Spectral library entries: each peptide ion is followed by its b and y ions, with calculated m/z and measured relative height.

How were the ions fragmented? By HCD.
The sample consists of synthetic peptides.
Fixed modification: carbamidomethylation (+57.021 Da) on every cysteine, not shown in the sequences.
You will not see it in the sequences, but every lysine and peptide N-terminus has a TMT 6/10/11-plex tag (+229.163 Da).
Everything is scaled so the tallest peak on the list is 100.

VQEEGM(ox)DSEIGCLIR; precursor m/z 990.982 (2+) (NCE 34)
175.119 55 y1
288.203 7 y2
329.239 89 b1
401.287 10 y3
457.297 47 b2
561.318 5 y4
586.340 44 b3
618.339 20 y5
715.382 45 b4
731.423 38 y6
772.404 16 b5
860.466 11 y7
919.439 3 b6
947.498 100 y8
1034.466 15 b7
1062.525 13 y9
1250.541 5 b9
1266.582 3 y11

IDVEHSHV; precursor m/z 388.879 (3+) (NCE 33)
118.086 9 y1
240.122 8 y4^2
255.145 20 y2
342.177 15 y3
343.254 14 b1
412.229 7 b5^2
455.745 5 b6^2
458.281 100 b2
479.236 8 y4
524.275 2 b7^2
557.350 24 b3
608.279 4 y5
686.392 20 b4
823.451 4 b5
910.483 4 b6

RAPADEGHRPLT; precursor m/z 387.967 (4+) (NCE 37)
120.066 12 y1
193.639 10 b1^2
229.158 6 b2^2
233.150 1 y2
277.684 2 b3^2
312.185 5 y5^2
313.203 7 b4^2
330.202 3 y3
340.696 2 y6^2
370.716 100 b5^2
386.271 2 b1
407.221 9 b9^3
435.238 15 b6^2
439.572 7 b10^3
457.308 1 b2
463.748 17 b7^2
486.303 11 y4
532.278 9 b8^2
582.294 1 y11^2
623.362 4 y5
625.398 1 b4
680.384 3 y6
740.425 6 b5
869.468 1 b6
924.453 1 y8
926.489 3 b7
1063.548 1 b8

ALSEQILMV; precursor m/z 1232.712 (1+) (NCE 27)
301.207 7 b1
414.291 15 b2
501.323 9 b3
630.366 23 b4
758.425 55 b5
871.509 97 b6
932.512 1 y8
984.593 100 b7
1115.633 56 b8

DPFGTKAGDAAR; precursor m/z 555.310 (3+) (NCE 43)
175.119 64 y1
245.124 4 y5^2
246.156 4 y2
317.193 84 y3
345.197 100 b1
432.220 3 y4
442.250 14 b2
459.272 2 y7^2
489.242 5 y5
509.796 2 y8^2
538.307 7 y9^2
552.826 8 b6^2
560.279 9 y6
588.345 3 b7^2
589.318 6 b3
611.841 5 y10^2
616.856 4 b8^2
646.340 6 b4
660.367 53 y11^2
674.369 34 b9^2
709.888 5 b10^2
745.406 5 b11^2
747.387 4 b5
1075.606 3 y9

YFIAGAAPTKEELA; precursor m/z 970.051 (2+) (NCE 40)
393.234 100 b1
540.302 94 b2
653.386 44 b3
724.423 26 b4
739.942 3 b10^2
781.445 32 b5
804.464 7 b11^2
818.482 10 y5
852.482 33 b6
868.985 7 b12^2
919.530 6 y6
923.519 21 b7
1016.583 38 y7
1087.620 10 y8
1215.678 13 y10
1286.715 5 y11

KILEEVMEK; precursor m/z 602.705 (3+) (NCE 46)
294.218 31 b1^2
350.760 26 b2^2
376.276 35 y1
407.302 24 b3^2
471.823 69 b4^2
505.318 34 y2
536.344 100 b5^2
585.879 12 b6^2
587.428 25 b1
610.344 3 y8^2
636.359 39 y3
651.399 3 b7^2
700.512 15 b2
735.427 13 y4
813.596 9 b3
864.470 8 y5
942.639 16 b4
993.512 10 y6
1071.681 21 b5
1106.596 8 y7
1170.750 6 b6
1219.681 4 y8

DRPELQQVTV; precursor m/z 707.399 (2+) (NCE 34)
118.086 3 y1
219.134 22 y2
345.197 10 b1
420.742 5 b5^2
484.772 35 b6^2
501.298 6 b2
535.304 47 y9^2
548.801 100 b7^2
598.335 31 b8^2
648.859 13 b9^2
727.394 7 b4
840.478 4 b5
913.499 1 y8
968.536 13 b6
1069.600 8 y9
1096.595 12 b7
1195.663 3 b8

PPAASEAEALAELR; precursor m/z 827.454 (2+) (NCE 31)
175.119 49 y1
288.203 100 y2
327.223 12 b1
417.246 5 y3
424.276 2 b2
488.283 7 y4
495.313 19 b3
566.350 23 b4
601.367 4 y5
653.382 10 b5
672.404 38 y6
782.425 30 b6
801.446 5 y7
853.462 10 b7
872.484 25 y8
982.504 27 b8
1001.526 5 y9
1053.541 21 b9
1088.558 12 y10
1159.595 9 y11
1166.625 12 b10
1230.632 5 y12
1237.663 9 b11
1327.685 38 y13
1366.705 22 b12
1479.789 6 b13

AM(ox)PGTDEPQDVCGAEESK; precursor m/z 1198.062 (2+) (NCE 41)
301.207 100 b1
376.276 33 y1
448.243 24 b2
463.308 44 y2
592.350 31 y3
602.317 3 b4
703.365 9 b5
721.393 17 y4
792.430 13 y5
818.392 8 b6
849.452 23 y6
947.434 7 b7
1009.482 28 y7
1108.551 21 y8
1223.578 15 y9
1448.689 7 y11

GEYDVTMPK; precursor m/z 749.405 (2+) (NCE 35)
287.192 8 b1
376.276 33 y1
416.234 24 b2
473.328 100 y2
579.298 8 b3
604.369 16 y3
694.325 83 b4
705.417 14 y4
793.393 23 b5
804.485 17 y5
894.441 39 b6
919.512 5 y6
1025.481 18 b7
1082.575 3 y7

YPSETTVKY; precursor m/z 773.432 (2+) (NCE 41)
393.234 100 b1
490.286 4 b2
539.339 54 y2
577.318 7 b3
638.407 19 y3
682.895 2 b8^2
706.361 13 b4
739.455 12 y4
807.409 8 b5
840.503 9 y5
908.456 11 b6
969.545 4 y6
1007.525 5 b7
1056.578 6 y7
1153.630 24 y8